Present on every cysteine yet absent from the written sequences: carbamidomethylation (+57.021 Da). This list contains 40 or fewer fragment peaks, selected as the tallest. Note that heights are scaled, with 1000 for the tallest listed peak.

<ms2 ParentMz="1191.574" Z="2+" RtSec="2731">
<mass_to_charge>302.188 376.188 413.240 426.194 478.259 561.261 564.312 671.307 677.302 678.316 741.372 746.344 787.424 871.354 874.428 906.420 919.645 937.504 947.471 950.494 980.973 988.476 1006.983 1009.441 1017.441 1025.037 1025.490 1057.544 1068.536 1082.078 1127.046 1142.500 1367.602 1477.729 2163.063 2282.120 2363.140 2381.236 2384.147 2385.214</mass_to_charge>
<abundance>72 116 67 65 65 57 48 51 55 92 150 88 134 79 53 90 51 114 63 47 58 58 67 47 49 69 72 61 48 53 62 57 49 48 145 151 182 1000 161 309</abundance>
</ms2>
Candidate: APDAATTLTLDAYATQTQTGGLSD - uncertain, 60%; else something else - uncertain, 40%
Marked peaks:
426.194 → b(5)
677.302 → y(7)
741.372 → b(8)
906.420 → y(9)
937.504 → b(10)-H2O

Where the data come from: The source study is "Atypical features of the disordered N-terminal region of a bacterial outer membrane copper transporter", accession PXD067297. Material from Caulobacter vibrioides NA1000 was analysed. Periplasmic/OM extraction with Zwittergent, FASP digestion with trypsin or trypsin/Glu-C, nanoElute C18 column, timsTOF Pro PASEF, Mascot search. Sample conditions: strain: NA1000; medium: PYE. The protease here was trypsin. Measured on timsTOF Pro.